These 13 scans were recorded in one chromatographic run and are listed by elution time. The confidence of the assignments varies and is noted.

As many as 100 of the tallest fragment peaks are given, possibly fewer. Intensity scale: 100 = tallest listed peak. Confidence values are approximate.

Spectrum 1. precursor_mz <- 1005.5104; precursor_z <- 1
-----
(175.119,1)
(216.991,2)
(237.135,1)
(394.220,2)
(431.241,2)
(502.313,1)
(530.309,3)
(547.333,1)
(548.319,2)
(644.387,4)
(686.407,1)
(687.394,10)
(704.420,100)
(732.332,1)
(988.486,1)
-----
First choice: GEDPPVHVR (90%)
Identified fragments: y1 175.119; y6 704.420; b7 732.332; y6-17 687.394; prec-17 988.486; int VH 237.135; int PPVH 431.241; int PPVHV 530.309

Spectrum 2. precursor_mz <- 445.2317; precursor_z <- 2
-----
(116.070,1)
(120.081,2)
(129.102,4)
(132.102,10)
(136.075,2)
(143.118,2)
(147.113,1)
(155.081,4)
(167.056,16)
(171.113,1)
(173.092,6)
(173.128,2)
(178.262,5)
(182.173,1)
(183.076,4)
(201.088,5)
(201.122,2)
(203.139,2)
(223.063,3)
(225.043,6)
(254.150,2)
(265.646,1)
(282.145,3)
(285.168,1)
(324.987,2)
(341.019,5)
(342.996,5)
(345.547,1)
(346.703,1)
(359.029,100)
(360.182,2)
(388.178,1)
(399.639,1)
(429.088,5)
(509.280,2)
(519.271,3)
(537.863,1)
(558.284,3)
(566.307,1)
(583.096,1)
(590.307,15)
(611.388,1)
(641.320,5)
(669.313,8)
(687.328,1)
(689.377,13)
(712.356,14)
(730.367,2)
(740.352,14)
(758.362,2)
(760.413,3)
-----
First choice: EAVARGCAL (99%)
Identified fragments: y1 132.102; y2 203.139; y5 519.271; y6 590.307; y7 689.377; y8 760.413; b2 201.088; b7 687.328; b8 758.362; b2-18 183.076; b3-18 282.145; b5-18 509.280; b6-18 566.307; b7-18 669.313; b8-18 740.352; a2 173.092; a8 730.367; int ARG 285.168; int ARGC 388.178

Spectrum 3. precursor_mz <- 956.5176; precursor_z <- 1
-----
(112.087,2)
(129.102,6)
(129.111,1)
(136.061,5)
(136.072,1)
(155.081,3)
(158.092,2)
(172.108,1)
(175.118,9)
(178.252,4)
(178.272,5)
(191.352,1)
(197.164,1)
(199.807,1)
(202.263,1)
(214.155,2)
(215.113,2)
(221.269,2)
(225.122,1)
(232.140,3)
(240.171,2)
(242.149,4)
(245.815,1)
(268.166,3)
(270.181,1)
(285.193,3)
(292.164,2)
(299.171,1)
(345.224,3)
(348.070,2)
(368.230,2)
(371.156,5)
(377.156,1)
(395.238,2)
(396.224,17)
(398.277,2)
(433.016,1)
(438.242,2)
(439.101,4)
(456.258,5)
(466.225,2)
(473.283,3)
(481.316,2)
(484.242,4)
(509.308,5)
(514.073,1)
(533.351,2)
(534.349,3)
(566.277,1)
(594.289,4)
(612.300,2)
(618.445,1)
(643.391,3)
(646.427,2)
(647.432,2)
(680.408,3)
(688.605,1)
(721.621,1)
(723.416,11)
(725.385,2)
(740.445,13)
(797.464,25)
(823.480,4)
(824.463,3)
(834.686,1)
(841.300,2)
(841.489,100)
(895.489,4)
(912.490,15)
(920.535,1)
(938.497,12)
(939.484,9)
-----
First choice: DTPGIQIGR (99%)
Identified fragments: y1 175.118; y2 232.140; y3 345.224; y4 473.283; y6 643.391; y7 740.445; y8 841.489; b4 371.156; b5 484.242; b6 612.300; b7 725.385; y4-17 456.258; y7-17 723.416; y8-18 823.480; y8-17 824.463; b5-18 466.225; b6-18 594.289; prec-18 938.497; prec-17 939.484; int PG 155.081; int IQ-28 214.155; int IQ 242.149; int PGI 268.166; int GIQ 299.171; int PGIQ 396.224; int PGIQI 509.308; imm. R-17 112.087

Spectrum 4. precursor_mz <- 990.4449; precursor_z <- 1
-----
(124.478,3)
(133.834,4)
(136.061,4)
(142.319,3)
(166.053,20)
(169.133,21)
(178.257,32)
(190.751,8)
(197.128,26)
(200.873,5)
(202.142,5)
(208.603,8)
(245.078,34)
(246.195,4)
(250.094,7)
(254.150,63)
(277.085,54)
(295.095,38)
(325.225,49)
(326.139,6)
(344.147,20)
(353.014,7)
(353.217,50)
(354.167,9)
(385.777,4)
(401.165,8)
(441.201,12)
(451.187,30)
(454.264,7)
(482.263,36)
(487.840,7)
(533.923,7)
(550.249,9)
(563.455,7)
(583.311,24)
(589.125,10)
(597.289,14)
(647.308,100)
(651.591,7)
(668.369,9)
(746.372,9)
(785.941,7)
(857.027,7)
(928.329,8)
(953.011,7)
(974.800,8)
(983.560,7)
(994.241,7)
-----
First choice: DEVPVGVEM[Oxidation] (99%)
Identified fragments: y1 166.053; y2 295.095; y4 451.187; y5 550.249; y6 647.308; y7 746.372; b2 245.078; b3 344.147; b4 441.201; b6 597.289; y2-18 277.085; y6-64 583.311; int PVG 254.150; int VPVG 353.217; int PVGVE 482.263

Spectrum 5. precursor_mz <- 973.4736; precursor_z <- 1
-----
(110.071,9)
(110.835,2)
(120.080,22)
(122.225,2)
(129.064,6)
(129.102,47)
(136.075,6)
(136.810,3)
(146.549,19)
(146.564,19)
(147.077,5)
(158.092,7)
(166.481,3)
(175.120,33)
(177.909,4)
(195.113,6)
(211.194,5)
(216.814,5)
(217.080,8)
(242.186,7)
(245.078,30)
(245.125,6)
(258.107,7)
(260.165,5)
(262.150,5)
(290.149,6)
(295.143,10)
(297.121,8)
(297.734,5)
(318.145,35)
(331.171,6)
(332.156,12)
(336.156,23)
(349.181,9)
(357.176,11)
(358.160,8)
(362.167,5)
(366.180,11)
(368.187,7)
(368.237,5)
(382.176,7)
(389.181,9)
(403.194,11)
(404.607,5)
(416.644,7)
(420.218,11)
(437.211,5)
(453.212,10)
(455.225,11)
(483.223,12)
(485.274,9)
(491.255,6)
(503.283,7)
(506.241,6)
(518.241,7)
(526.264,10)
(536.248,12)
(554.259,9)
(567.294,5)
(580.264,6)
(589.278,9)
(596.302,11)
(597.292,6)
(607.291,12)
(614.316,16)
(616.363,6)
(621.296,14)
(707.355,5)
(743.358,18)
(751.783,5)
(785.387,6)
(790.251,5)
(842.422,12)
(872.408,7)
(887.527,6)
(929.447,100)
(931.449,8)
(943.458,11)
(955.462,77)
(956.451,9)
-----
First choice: TSFFAASSR (99%)
Identified fragments: y1 175.120; y2 262.150; y3 349.181; y4 420.218; y5 491.255; y7 785.387; b3 336.156; b4 483.223; b5 554.259; y3-18 331.171; y4-17 403.194; y6-17 621.296; b5-18 536.248; b6-18 607.291; a4 455.225; a5 526.264; prec-18 955.462; prec-17 956.451; int FAA 290.149; int FFA 366.180; int SFF 382.176; int SFFA 453.212; imm. F 120.080

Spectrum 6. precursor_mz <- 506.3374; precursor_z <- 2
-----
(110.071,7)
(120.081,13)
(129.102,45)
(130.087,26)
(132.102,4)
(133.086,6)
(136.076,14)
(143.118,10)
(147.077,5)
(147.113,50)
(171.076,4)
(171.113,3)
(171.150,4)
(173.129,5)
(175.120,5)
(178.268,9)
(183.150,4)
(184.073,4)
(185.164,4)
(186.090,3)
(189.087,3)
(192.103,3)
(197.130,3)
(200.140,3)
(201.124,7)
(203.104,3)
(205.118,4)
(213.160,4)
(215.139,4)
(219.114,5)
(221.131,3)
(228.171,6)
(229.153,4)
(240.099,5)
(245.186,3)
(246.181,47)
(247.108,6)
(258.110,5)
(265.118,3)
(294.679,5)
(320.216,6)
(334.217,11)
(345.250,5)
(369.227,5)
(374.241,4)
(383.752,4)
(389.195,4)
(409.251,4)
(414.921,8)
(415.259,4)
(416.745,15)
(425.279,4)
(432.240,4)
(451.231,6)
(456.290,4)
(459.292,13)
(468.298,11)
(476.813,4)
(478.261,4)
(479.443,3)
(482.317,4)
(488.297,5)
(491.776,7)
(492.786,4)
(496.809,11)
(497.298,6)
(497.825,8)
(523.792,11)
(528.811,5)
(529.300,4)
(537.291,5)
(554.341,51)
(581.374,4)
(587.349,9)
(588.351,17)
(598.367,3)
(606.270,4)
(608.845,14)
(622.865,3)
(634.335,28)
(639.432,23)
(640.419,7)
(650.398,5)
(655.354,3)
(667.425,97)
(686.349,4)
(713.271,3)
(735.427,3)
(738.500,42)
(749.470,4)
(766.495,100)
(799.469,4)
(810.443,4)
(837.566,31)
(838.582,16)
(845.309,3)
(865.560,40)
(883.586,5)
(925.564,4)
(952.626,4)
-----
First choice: RLLGNLVVK (80%) or KAKPKVNVK (15%)
The evidence is split between these peptides.
Identified fragments under the best match: y1 147.113; y2 246.181; y3 345.250; b5 554.341; b6 667.425; b6(2+) 334.217; b7 766.495; b7(2+) 383.752; b8 865.560; y1-18 129.102; y1-17 130.087; y2-18 228.171; y2-17 229.153; b6-17 650.398; b7-17 749.470; a6 639.432; a7 738.500; a8 837.566; prec-17(2+) 497.825; int LG-28 143.118; int LG 171.113; int LV-28 185.164; int LV 213.160

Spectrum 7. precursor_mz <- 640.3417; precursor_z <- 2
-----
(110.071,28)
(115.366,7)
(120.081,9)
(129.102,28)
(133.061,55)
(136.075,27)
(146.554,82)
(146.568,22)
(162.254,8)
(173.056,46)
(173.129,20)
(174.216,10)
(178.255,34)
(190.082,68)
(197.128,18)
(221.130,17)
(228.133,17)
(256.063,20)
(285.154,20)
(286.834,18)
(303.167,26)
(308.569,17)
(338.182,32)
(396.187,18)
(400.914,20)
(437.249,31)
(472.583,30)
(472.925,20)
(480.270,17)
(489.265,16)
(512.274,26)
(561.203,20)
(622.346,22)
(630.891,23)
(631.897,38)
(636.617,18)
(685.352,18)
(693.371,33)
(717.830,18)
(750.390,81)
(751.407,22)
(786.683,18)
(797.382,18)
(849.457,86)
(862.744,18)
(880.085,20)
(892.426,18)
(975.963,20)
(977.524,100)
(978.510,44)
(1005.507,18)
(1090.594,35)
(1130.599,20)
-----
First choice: SIHVGQAGVQIGN (99%)
Identified fragments: y1 133.061; y2 190.082; y3 303.167; b3 338.182; b4 437.249; b7 693.371; b8 750.390; b9 849.457; b10 977.524; b10(2+) 489.265; b11 1090.594; y2-17 173.056; y3-18 285.154; b12-17 1130.599; a2 173.129; int VQ 228.133; imm. H 110.071

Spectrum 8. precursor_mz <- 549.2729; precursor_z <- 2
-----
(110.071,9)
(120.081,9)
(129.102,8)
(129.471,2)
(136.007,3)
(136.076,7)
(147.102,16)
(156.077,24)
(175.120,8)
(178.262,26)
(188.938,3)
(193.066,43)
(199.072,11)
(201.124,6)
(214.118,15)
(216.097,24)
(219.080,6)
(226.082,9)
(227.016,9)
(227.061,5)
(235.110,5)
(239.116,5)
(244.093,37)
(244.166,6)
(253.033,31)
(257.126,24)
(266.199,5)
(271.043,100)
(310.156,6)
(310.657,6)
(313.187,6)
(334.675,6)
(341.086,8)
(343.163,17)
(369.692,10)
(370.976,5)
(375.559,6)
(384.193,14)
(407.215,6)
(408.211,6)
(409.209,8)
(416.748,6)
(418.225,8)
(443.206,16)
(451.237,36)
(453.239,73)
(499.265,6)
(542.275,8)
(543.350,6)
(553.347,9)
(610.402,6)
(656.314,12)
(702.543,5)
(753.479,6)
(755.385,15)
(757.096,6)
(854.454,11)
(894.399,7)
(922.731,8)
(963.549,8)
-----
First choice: NEVVNVWTH (99%)
Identified fragments: y1 156.077; y2 257.126; y3 443.206; y4 542.275; y5 656.314; y6 755.385; y7 854.454; b2 244.093; b3 343.163; y2-18 239.116; b2-18 226.082; a2 216.097; int VVN 313.187; int VNVW 499.265; imm. H 110.071

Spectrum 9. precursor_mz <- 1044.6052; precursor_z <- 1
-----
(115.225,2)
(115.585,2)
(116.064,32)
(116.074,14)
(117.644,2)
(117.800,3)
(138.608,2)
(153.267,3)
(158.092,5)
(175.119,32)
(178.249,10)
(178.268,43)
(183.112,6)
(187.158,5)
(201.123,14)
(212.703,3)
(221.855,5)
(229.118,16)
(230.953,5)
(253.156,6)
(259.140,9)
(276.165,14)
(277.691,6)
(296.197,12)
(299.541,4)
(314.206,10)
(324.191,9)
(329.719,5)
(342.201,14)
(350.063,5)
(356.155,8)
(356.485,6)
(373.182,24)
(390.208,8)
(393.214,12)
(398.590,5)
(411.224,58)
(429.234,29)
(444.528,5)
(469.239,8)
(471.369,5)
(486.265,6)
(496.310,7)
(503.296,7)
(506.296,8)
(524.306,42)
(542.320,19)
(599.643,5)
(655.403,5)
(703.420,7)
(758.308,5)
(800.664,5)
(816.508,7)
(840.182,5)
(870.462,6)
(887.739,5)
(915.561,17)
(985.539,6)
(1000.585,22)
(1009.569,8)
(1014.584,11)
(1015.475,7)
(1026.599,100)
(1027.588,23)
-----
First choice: EVISLINTR (99%)
Identified fragments: y1 175.119; y2 276.165; y3 390.208; y4 503.296; y6 703.420; y7 816.508; y8 915.561; b2 229.118; b3 342.201; b4 429.234; b5 542.320; b6 655.403; y4-17 486.265; b4-18 411.224; b5-18 524.306; a2 201.123; a3 314.206; prec-18 1026.599; prec-17 1027.588

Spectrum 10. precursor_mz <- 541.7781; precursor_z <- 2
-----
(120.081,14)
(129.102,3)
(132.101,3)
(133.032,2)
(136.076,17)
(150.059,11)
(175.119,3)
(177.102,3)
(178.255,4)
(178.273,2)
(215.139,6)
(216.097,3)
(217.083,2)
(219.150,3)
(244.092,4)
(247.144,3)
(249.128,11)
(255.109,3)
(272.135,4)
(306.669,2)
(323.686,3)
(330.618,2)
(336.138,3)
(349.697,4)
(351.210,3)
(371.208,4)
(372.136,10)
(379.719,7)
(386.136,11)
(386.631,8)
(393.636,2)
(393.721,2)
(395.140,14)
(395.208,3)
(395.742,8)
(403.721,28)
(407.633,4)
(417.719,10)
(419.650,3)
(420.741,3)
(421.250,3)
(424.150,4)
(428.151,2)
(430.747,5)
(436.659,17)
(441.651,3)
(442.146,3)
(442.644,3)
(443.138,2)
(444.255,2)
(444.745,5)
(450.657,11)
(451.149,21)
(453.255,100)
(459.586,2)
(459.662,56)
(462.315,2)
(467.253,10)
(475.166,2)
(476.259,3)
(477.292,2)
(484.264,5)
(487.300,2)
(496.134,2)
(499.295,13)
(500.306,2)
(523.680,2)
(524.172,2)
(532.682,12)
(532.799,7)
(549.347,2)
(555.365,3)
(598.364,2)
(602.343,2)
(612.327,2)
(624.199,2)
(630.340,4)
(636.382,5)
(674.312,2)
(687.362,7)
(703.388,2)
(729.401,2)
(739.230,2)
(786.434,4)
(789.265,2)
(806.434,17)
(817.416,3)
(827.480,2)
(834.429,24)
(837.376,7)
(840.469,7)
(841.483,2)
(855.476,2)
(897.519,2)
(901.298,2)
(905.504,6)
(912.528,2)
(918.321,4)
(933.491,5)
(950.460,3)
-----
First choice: DRVKMGFVM (99%)
Identified fragments: y1 150.059; y2 249.128; y8(2+) 484.264; b2 272.135; b3 371.208; b4 499.295; b5 630.340; b6 687.362; b7 834.429; b7(2+) 417.719; b8 933.491; b8(2+) 467.253; b2-17 255.109; b5-18 612.327; b5-18(2+) 306.669; a5 602.343; a7 806.434; a8 905.504; imm. F 120.081

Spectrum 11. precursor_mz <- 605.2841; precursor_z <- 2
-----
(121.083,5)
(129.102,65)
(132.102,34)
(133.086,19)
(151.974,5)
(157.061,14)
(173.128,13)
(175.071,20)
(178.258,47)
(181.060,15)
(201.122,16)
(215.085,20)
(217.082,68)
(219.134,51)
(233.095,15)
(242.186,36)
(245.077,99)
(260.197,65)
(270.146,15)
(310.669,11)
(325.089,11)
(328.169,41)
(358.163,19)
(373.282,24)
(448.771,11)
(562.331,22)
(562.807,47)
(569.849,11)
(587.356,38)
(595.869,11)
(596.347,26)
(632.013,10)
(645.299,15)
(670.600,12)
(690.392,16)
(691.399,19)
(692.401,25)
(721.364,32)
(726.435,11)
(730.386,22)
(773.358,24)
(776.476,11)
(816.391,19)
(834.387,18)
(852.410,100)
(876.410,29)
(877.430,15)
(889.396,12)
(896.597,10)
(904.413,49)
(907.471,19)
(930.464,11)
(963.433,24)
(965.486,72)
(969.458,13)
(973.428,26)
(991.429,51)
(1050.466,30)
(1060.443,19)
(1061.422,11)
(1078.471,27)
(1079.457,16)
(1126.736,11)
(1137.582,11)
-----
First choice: DEIMRAGMSSL (99%)
Identified fragments: y1 132.102; y2 219.134; y7 721.364; y8 852.410; y9 965.486; b2 245.077; b3 358.163; b5 645.299; b7 773.358; b8 904.413; b9 991.429; b10 1078.471; y2-18 201.122; y8-18 834.387; b9-18 973.428; b10-18 1060.443; b10-17 1061.422; a2 217.082; a8 876.410; a9 963.433; a10 1050.466; int SS-18 157.061; int SS 175.071

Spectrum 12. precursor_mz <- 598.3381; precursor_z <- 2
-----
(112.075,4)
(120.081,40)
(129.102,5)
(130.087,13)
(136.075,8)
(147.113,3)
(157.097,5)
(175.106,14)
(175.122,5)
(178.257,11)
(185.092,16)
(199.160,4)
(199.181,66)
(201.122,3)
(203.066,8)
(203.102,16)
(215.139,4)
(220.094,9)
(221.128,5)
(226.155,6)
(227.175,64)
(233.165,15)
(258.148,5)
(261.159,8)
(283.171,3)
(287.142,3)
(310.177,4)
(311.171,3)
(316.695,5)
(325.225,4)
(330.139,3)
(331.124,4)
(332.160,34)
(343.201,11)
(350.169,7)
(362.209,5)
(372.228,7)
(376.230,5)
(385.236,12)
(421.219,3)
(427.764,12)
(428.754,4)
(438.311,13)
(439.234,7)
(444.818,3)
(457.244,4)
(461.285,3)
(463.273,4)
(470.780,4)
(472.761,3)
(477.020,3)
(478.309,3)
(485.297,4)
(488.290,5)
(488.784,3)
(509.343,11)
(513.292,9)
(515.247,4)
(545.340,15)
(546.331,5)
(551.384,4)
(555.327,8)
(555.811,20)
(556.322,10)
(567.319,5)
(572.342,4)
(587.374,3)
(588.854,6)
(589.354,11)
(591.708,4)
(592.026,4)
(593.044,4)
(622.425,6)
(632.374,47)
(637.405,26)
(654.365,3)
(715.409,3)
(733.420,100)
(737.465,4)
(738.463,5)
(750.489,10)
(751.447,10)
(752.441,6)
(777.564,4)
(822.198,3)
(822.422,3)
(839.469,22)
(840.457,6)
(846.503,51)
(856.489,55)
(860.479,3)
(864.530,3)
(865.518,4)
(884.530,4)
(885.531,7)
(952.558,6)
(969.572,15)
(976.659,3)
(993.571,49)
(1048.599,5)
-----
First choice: TTFLTSGSILR (99%)
Identified fragments: y1 175.122; y5 545.340; y6 632.374; y7 733.420; y8 846.503; y9 993.571; b2 203.102; b3 350.169; y7-18 715.409; y9-18(2+) 488.290; b2-18 185.092; b3-18 332.160; a2 175.106; int TFL 362.209; imm. F 120.081

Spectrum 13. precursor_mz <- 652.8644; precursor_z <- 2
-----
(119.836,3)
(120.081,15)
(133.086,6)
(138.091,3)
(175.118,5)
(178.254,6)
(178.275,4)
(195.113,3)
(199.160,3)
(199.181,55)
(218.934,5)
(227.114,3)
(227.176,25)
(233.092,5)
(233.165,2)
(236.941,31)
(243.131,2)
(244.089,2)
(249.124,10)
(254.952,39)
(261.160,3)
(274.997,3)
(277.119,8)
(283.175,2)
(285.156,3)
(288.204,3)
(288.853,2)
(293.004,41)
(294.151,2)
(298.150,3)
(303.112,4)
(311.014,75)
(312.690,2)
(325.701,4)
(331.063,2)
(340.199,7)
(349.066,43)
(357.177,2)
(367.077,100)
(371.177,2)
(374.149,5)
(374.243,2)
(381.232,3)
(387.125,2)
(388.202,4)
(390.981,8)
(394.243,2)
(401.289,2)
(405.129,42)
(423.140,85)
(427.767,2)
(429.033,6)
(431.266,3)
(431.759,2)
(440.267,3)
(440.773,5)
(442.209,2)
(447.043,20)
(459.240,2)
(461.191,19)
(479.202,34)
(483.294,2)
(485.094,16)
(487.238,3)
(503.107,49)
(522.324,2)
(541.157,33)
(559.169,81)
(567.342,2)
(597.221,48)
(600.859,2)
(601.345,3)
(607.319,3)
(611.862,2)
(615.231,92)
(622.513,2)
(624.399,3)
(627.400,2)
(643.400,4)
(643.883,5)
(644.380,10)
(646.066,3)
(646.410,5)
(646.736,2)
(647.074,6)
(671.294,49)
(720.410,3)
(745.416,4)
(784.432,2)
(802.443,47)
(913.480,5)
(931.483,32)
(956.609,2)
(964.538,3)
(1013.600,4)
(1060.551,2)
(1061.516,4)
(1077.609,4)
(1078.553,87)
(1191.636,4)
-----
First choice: LIFEGTNEILR (99%)
Identified fragments: y1 175.118; y2 288.204; y3 401.289; y5 644.380; y6 745.416; y7 802.443; y8 931.483; y9 1078.553; y10 1191.636; b2 227.176; b3 374.243; y7-18 784.432; y8-18 913.480; y9-18 1060.551; y9-17 1061.516; a2 199.181; int NEI 357.177; imm. F 120.081

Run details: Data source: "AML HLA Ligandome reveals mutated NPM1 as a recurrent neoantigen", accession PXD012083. Sample from Homo sapiens. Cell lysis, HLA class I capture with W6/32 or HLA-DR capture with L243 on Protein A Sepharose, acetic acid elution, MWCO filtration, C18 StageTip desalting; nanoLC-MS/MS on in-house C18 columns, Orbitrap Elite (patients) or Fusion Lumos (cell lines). Recorded for this sample: clinical group: acute myeloid leukemia; extract: HLA-bound peptides (immunoprecipitation). The analysis was done without digesting the sample with a protease. Fragmentation was carried out by HCD.